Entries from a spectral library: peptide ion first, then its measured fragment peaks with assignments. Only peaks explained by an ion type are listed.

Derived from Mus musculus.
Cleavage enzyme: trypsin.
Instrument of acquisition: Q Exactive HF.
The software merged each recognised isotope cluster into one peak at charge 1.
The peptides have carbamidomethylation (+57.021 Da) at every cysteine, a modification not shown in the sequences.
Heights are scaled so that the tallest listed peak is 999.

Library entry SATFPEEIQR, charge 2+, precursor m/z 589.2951
84.044 44 immonium E-H2O
86.096 159 immonium L/I
101.071 42 immonium Q
120.080 270 immonium F
131.081 163 a2
159.076 154 b2
175.119 94 y1
227.102 65 internal PE
242.112 351 b3-H2O
260.123 191 b3
303.177 35 y2
356.144 46 internal PEE
416.261 37 y3
545.302 108 y4
674.344 66 y5
771.396 999 y6
918.459 40 y7
Match confidence: 0.99

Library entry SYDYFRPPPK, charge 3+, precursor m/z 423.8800
120.081 143 immonium F
129.102 158 y1-H2O
130.086 89 y1-NH3
136.075 999 immonium Y
147.113 118 y1
171.112 248 y3^2+
223.107 941 a2
244.165 122 y2
251.102 464 b2
438.269 200 y4
582.266 139 internal DYFR
741.437 253 y6
Match confidence: 0.99

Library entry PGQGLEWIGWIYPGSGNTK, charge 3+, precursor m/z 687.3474
159.091 341 immonium W
244.108 89 internal GW
255.144 135 a3
283.139 126 b3
425.251 57 a5
453.243 63 b5
563.276 245 y6
582.287 132 b6
642.318 67 y7-H2O
660.329 999 y7
768.368 151 b7
823.392 280 y8
881.453 99 b8
936.476 66 y9
938.471 164 b9
Match confidence: 0.99